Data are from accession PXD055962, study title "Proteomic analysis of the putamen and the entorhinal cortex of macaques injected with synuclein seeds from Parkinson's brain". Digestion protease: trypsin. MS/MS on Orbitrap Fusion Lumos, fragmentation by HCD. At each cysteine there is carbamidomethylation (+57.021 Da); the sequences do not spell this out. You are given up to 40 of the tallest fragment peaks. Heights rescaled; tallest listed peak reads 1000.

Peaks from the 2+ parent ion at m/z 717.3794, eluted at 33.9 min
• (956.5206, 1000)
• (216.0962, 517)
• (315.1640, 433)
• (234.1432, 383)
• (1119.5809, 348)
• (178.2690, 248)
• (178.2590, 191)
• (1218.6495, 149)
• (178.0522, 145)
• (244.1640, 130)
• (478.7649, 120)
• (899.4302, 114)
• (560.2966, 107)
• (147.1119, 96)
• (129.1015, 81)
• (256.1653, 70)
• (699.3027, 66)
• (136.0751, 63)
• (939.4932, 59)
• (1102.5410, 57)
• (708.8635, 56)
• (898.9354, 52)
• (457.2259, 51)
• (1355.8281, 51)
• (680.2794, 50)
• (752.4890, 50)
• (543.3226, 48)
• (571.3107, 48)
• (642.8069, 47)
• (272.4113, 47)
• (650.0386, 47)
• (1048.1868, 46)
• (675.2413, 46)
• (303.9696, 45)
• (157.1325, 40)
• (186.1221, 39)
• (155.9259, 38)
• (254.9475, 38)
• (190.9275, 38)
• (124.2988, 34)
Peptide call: TNVYPNFRPTPK (0.90)
PTMs: none; Matched intensity: 60%; Protein match: NADH dehydrogenase [ubiquinone] 1 beta subcomplex subunit 4 (NDUFB4, A0A096NXW1); Residues: 73-84; Neutral mass: 1432.744 Da; Residues the ladder does not order: T1-N2, P5-T10
Labelled peaks: 147.1119 is y1, 244.1640 is y2, 956.5206 is y8, 478.7649 is y8^2, 1119.5809 is y9, 560.2966 is y9^2, 1218.6495 is y10, 216.0962 is b2, 315.1640 is b3, 129.1015 is y1-18, 939.4932 is y8-17, 708.8635 is precursor-17^2, 136.0751 is Y immonium